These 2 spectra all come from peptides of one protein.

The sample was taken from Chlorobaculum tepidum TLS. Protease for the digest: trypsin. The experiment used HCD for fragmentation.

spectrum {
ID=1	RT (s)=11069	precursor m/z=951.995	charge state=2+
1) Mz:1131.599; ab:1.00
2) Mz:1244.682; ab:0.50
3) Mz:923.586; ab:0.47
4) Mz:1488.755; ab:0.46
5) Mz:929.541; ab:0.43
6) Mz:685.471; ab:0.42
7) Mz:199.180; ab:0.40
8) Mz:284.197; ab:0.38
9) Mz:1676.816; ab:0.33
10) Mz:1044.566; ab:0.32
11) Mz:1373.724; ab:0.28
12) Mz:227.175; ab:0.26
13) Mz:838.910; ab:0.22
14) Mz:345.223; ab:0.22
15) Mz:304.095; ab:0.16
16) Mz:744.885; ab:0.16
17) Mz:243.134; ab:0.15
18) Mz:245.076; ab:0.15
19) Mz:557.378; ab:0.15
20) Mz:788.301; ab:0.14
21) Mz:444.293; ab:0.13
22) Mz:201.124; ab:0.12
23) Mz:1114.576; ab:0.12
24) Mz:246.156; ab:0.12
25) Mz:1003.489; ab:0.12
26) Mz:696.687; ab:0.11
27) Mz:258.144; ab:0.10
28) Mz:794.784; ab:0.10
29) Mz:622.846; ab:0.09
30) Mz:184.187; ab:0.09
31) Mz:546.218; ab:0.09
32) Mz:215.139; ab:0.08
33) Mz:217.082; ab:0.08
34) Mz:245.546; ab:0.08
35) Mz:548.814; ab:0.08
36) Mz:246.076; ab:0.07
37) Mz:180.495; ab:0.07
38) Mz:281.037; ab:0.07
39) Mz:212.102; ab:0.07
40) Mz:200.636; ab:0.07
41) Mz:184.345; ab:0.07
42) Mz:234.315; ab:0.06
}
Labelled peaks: 246.16 y2; 345.22 y3; 444.29 y4; 557.38 y5; 685.47 y6; 929.54 y8; 1044.57 y9; 1131.60 y10; 1244.68 y11; 622.85 y11²⁺; 1373.72 y12; 1488.76 y13; 744.89 y13²⁺; 1676.82 y15; 838.91 y15²⁺; 227.18 b2; 284.20 b3; 1114.58 y10-NH3; 199.18 a2; 201.12 int LS; 215.14 int EL-CO; 217.08 int DE-CO; 243.13 int EL; 245.08 int DE; 304.10 int GMD
First choice: ILGMDELSDEDKLVVAR (0.99)

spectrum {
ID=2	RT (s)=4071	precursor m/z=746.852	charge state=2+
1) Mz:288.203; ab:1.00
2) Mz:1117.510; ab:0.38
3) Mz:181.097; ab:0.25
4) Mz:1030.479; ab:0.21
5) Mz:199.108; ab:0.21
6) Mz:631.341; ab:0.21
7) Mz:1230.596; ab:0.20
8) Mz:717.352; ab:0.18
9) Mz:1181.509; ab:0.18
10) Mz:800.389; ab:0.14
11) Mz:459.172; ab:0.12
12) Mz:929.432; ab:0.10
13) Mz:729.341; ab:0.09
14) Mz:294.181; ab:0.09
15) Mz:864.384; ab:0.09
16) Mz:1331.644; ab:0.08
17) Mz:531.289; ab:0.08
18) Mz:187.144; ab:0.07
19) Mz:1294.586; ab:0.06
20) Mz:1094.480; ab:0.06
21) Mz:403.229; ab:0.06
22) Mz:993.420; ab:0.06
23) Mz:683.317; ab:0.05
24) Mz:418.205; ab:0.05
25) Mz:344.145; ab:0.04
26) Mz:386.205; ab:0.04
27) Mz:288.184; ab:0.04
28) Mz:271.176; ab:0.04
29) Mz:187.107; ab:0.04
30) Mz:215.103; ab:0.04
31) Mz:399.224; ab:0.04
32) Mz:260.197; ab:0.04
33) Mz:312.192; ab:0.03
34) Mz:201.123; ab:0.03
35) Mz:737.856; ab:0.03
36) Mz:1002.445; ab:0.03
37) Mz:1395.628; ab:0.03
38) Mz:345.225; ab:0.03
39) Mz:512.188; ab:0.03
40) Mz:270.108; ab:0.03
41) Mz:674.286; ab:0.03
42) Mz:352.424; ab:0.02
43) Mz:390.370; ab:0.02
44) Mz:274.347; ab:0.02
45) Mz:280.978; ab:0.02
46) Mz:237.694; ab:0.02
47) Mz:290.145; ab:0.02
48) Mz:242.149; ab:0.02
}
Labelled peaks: 290.15 y2; 418.21 y3; 531.29 y4; 717.35 y6; 864.38 y7; 993.42 y8; 1094.48 y9; 1181.51 y10; 1294.59 y11; 1395.63 y12; 199.11 b2; 312.19 b3; 399.22 b4; 800.39 y7-CH4SO; 929.43 y8-CH4SO; 1030.48 y9-CH4SO; 1117.51 y10-CH4SO; 1230.60 y11-CH4SO; 1331.64 y12-CH4SO; 181.10 b2-H2O; 294.18 b3-H2O
First choice: PTLSTEM[+15.9949]GELQDR (0.99)

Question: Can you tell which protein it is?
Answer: ATP synthase subunit beta 2 (atpD2, Q8KAC9).

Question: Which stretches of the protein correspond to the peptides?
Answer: PTLSTEMGELQDR (272-284), ILGMDELSDEDKLVVAR (379-395).

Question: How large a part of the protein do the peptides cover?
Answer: In residues: 30 of 462, or 6%.